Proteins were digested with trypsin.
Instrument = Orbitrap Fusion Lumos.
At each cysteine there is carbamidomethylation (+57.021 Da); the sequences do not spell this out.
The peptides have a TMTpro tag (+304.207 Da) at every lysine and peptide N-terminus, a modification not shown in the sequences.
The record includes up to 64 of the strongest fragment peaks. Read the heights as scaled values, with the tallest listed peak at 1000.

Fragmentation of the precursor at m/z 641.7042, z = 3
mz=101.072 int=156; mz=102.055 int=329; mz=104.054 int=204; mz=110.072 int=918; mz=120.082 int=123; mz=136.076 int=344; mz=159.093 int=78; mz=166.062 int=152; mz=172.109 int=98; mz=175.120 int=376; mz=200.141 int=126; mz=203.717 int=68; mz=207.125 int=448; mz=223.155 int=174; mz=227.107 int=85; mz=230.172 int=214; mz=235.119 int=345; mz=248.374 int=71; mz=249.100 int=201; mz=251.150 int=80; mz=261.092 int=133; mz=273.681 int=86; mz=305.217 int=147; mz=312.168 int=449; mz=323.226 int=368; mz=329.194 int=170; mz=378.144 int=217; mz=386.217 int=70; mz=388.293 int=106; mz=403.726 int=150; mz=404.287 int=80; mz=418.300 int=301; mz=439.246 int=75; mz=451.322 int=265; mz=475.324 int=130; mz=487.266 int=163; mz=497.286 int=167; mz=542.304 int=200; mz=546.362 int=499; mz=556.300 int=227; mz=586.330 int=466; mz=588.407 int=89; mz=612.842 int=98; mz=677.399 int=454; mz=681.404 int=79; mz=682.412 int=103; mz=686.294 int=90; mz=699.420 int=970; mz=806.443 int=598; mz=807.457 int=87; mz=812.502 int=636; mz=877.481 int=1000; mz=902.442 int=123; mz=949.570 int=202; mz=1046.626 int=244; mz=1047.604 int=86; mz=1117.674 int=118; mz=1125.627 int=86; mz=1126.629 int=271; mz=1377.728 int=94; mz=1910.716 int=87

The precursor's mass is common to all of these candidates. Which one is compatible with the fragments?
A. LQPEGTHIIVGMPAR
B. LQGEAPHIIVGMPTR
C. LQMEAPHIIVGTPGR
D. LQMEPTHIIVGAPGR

C = LQMEAPHIIVGTPGR. Matches (b and y ions) = 6 for A, 4 for B, 16 for C and 7 for D.

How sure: near certain, 99%
Assignments:
m/z 175.120: y1 +R
m/z 329.194: y3 +PG
m/z 487.266: y5 +GT
m/z 586.330: y6 +V
m/z 699.420: y7 +I
m/z 812.502: y8 +I
m/z 949.570: y9 +H
m/z 1046.626: y10 +P
m/z 1377.728: y13 +MEA
m/z 418.300: b1 +L
m/z 546.362: b2 +Q
m/z 677.399: b3 +M
m/z 806.443: b4 +E
m/z 877.481: b5 +A
m/z 556.300: b7²⁺ +PH
m/z 612.842: b8²⁺ +I
m/z 312.168: y3-NH3
m/z 681.404: y7-H2O
m/z 207.125: internal-PH-CO
m/z 223.155: internal-HI-CO
m/z 235.119: internal-PH
m/z 251.150: internal-HI
m/z 261.092: internal-ME
m/z 101.072: immonium Q
m/z 102.055: immonium E
m/z 104.054: immonium M
m/z 110.072: immonium H
m/z 305.217: intact tag